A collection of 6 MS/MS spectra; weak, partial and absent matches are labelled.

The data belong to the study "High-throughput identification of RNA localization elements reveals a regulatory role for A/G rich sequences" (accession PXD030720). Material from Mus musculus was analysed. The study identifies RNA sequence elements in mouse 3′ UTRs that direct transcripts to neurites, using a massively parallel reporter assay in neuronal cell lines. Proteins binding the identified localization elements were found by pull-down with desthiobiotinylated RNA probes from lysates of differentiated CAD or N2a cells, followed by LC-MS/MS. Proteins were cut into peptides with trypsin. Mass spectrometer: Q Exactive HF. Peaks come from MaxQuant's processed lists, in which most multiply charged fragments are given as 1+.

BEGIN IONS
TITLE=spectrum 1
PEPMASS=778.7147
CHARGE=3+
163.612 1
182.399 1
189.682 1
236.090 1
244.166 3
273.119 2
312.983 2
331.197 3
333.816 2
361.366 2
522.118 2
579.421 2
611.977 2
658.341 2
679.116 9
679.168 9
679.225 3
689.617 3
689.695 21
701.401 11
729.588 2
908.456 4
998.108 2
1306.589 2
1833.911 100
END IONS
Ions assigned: 1833.911 (y19), 908.456 (y19-18^2+), 331.197 (y3), 244.166 (y2), 273.119 (int(GSGA))
Hits:
  VGSGAEPGEGSPGSRPGPIQADSPK - toss-up, 60%

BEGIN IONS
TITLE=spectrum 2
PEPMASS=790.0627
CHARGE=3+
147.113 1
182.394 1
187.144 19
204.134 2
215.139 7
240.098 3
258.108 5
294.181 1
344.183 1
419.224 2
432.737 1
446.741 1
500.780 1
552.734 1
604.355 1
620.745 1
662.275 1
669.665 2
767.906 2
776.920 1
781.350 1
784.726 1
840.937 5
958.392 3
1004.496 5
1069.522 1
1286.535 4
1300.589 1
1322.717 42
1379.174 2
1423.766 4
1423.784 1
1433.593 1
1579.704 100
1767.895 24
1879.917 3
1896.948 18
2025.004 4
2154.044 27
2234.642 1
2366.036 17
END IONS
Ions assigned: 1322.717 (y13), 2154.044 (y20), 1767.895 (y17), 187.144 (a2), 1896.948 (y18), 215.139 (b2), 258.108 (int(EQ)), 840.937 (y16^2+), 1004.496 (y19-17^2+), 2025.004 (y19), 1423.766 (y14), 240.098 (int(EQ-18)), 1879.917 (y18-17), 767.906 (y15-17^2+), 419.224 (y4), 204.134 (y2), 344.183 (b3), 147.113 (y1), 500.780 (y9^2+)
Hits:
  TLEQESEQTPGPARPQSLSQGK - near certain, 99%

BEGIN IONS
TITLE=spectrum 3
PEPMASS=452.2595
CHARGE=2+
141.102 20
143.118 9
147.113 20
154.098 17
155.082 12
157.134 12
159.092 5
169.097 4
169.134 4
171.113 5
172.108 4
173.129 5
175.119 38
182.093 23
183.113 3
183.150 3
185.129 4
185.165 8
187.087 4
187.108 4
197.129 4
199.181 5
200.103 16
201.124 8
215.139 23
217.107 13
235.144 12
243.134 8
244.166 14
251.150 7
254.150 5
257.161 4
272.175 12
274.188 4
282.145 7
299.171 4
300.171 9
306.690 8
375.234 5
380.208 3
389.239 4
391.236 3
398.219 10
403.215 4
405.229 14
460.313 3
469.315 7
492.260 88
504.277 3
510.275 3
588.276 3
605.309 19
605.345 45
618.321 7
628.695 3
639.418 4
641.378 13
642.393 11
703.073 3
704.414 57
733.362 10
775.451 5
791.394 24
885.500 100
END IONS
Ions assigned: 492.260 (y4), 704.414 (y6), 605.345 (y5), 175.119 (y1), 182.093 (b2-18), 200.103 (b2), 405.229 (y3), 282.145 (b3-17), 775.451 (y7), 257.161 (y2-17), 274.188 (y2), 172.108 (a2), 299.171 (b3)
Hits:
  QAVLSMVR - near certain, 99%

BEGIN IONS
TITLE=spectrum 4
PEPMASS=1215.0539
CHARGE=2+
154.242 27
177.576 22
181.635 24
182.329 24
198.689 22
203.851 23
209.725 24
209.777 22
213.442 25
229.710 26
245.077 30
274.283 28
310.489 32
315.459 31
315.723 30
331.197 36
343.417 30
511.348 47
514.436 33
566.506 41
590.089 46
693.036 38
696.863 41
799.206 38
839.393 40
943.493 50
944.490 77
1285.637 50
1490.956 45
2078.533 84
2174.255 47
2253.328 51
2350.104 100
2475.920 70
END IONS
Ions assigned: 1285.637 (y11), 943.493 (y8), 331.197 (y3), 245.077 (b2)
Hits:
  DEDDVEQELANLDPTWVESPK - toss-up, 60%

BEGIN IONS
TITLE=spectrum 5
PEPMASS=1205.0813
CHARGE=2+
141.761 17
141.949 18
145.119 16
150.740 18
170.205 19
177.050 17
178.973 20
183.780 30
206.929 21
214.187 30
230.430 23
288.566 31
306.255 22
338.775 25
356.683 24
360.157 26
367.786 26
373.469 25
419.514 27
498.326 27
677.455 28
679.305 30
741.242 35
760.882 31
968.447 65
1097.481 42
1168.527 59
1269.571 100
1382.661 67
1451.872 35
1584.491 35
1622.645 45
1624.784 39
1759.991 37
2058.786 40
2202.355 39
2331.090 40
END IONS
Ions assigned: 1269.571 (y11), 1382.661 (y12), 968.447 (y8), 1168.527 (y10), 1097.481 (y9)
Hits:
  SVEDVQQQILTAESTNQEYAR - very likely, 90%

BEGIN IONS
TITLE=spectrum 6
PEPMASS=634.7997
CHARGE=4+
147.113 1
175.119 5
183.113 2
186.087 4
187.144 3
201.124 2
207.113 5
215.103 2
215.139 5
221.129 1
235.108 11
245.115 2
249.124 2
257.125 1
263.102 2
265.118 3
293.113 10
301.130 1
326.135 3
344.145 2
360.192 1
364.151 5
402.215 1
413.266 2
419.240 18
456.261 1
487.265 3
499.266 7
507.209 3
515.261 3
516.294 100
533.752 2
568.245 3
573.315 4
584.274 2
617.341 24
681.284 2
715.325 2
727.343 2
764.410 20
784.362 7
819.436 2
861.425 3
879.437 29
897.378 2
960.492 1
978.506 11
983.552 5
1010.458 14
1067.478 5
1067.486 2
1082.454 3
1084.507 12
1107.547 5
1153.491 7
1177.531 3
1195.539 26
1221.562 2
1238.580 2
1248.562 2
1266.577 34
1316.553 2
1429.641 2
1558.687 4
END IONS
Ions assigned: 516.294 (y4), 1266.577 (b12), 879.437 (y7), 1195.539 (b11), 617.341 (y5), 764.410 (y6), 419.240 (y3), 1010.458 (b9), 978.506 (y8), 235.108 (int(AY)), 293.113 (int(YE)), 784.362 (b7), 499.266 (y4-17), 215.139 (b2), 175.119 (y1), 1067.478 (b10), 207.113 (int(AY-28)), 1107.547 (y9), 364.151 (int(AYE)), 1558.687 (b14), 186.087 (int(GQ)), 265.118 (int(TY)), 515.261 (b4), 187.144 (a2), 861.425 (y7-18), 487.265 (a4), 326.135 (int(EVD-18)), 507.209 (int(YEVD)), 1177.531 (b11-18), 727.343 (b6), 344.145 (int(EVD)), 1238.580 (a12), 215.103 (int(VD)), 249.124 (int(FT)), 1429.641 (b13), 263.102 (int(DF)), 715.325 (b13^2+), 1248.562 (b12-18), 402.215 (y3-17), 360.192 (b3-18), 221.129 (int(FT-28)), 301.130 (int(YH)), 960.492 (y8-18), 257.125 (int(GQA))
Hits:
  ITYHPDGPEGQAYEVDFTPPFR - near certain, 99%